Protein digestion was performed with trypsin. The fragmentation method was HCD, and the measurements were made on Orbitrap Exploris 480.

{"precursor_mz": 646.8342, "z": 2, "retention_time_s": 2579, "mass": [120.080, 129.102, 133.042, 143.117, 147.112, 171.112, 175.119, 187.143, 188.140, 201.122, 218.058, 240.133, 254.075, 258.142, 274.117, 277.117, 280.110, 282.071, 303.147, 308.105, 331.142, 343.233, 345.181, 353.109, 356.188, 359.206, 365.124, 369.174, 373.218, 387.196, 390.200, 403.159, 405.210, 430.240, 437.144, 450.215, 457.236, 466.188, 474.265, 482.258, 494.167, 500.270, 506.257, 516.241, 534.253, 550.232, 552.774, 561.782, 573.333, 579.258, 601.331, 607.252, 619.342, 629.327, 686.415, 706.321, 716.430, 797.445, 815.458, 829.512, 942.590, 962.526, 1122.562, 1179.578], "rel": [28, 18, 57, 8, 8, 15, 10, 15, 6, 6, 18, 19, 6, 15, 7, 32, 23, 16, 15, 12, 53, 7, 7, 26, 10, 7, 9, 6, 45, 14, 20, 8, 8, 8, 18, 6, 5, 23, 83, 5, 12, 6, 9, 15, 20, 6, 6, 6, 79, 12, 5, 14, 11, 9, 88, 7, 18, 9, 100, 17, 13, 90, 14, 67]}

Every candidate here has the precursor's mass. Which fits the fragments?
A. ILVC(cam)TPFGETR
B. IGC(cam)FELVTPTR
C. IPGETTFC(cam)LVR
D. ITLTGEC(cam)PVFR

(B)

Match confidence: very strong, 99%
Fragment matches: 175.12 (y1) | 373.22 (y3) | 474.27 (y4) | 573.33 (y5) | 686.42 (y6) | 815.46 (y7) | 962.53 (y8) | 1122.56 (y9) | 561.78 (y9++) | 1179.58 (y10) | 171.11 (b2) | 331.14 (b3) | 607.25 (b5) | 356.19 (y3-NH3) | 457.24 (y4-NH3) | 797.45 (y7-H2O) | 552.77 (y9-H2O++) | 143.12 (a2) | 303.15 (a3) | 579.26 (a5) | 201.12 (internal-VT) | 218.06 (internal-GC(cam)) | 277.12 (internal-FE) | 280.11 (internal-C(cam)F-CO) | 308.11 (internal-C(cam)F) | 365.12 (internal-GC(cam)F) | 390.20 (internal-FEL) | 437.14 (internal-C(cam)FE) | 494.17 (internal-GC(cam)FE) | 550.23 (internal-C(cam)FEL) | 120.08 (F immonium) | 133.04 (C(cam) immonium)